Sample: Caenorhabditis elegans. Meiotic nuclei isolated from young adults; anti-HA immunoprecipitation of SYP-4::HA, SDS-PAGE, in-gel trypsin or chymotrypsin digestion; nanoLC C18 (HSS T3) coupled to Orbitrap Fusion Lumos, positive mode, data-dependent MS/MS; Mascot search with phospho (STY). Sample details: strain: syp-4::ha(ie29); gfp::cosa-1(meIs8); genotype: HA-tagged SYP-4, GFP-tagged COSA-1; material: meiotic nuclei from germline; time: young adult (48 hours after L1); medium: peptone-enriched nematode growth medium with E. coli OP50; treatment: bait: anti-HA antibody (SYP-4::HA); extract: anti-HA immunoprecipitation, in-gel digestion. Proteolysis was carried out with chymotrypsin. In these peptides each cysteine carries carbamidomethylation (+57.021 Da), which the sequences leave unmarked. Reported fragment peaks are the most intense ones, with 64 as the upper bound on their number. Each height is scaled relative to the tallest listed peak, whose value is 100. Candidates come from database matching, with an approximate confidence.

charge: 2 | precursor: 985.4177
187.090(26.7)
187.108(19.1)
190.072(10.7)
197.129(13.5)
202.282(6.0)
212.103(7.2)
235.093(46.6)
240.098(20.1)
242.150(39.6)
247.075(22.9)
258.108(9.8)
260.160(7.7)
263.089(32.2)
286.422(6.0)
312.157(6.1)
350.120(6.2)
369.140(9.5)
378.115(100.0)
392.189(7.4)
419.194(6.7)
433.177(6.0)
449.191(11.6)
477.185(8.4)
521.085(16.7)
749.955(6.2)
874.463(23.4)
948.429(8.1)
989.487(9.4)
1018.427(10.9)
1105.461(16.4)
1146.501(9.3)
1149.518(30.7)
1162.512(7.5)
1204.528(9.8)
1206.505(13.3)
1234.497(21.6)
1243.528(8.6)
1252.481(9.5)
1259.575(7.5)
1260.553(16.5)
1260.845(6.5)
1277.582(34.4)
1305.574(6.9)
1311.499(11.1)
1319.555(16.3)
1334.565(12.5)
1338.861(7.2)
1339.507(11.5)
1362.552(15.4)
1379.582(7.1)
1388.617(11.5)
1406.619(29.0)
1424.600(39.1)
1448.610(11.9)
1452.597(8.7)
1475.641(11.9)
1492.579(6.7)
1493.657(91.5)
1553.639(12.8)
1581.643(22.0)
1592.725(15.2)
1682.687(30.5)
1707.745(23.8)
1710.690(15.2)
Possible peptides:
- MMDVSEQCDRSIEEQL [secure]
Formula: C77H128N22O32S3; Precursor mass error: -0.9 ppm; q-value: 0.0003; Species: Caenorhabditis elegans; Observed mass: 1968.821 Da; Order not shown by the fragments: Q15-L16
Peaks accounted for: int VS (187.108); a2 (235.093); int EQ-H2O (240.098); y2-H2O (242.150); int MD (247.075); int EQ (258.108); y2 (260.160); b2 (263.089); a3 (350.120); b3 (378.115); int MDVS (433.177); a4 (449.191); b4 (477.185); y7 (874.463); y8 (989.487); y9 (1149.518); b10 (1252.481); y10-H2O (1259.575); y10-NH3 (1260.553); y10 (1277.582); b11 (1339.507); y11-H2O (1388.617); y11 (1406.619); a12 (1424.600); b12 (1452.597); y12-H2O (1475.641); y12 (1493.657); a13 (1553.639); b13 (1581.643); y13 (1592.725); a14 (1682.687); y14 (1707.745); b14 (1710.690)